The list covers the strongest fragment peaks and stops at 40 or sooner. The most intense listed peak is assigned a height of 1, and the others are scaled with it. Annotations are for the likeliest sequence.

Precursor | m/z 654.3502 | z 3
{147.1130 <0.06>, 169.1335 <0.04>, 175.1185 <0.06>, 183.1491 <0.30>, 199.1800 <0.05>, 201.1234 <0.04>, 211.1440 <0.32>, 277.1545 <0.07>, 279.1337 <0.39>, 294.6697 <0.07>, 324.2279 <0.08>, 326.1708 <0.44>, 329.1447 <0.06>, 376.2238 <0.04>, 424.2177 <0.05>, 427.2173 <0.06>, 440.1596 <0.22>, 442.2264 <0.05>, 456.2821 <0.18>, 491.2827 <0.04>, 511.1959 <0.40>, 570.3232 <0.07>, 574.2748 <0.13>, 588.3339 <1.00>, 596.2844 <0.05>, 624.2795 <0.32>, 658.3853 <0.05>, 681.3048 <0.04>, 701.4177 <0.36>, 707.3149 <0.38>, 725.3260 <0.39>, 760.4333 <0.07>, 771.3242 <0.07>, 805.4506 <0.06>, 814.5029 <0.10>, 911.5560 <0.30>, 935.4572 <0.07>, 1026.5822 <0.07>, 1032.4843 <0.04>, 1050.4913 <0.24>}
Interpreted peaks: 147.1130: y1 | 183.1491: internal-PL-CO | 201.1234: internal-SL | 211.1440: internal-PL | 294.6697: y6++ | 324.2279: internal-PLL | 326.1708: internal-PLD | 329.1447: internal-PSGS | 427.2173: internal-TPLD | 440.1596: b3 | 442.2264: internal-PSGSL | 456.2821: y9++ | 491.2827: y5 | 511.1959: b4 | 570.3232: y6-H2O | 574.2748: b10++ | 588.3339: y6 | 596.2844: a5 | 624.2795: b5 | 701.4177: y7 | 707.3149: b6-H2O | 725.3260: b6 | 814.5029: y8 | 911.5560: y9 | 935.4572: b8 | 1026.5822: y10 | 1032.4843: b9-H2O | 1050.4913: b9
Best hit: [Acetyl]-MEHAITPLDPLLPSGSLK
Reliability: 0.99
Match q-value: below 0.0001
Protein: Thiamine pyrophosphokinase 1 (TPK1, Q5E9T4)
Species: Bos taurus

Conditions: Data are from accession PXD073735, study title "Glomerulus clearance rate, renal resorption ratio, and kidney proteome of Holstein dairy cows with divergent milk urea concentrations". Source organism: Bos taurus. The sample: strain: German Holstein; material: kidney cortex and medulla; medium: total mixed ration, 15% crude protein. Protease for the digest: trypsin. The instrument was Q Exactive HF.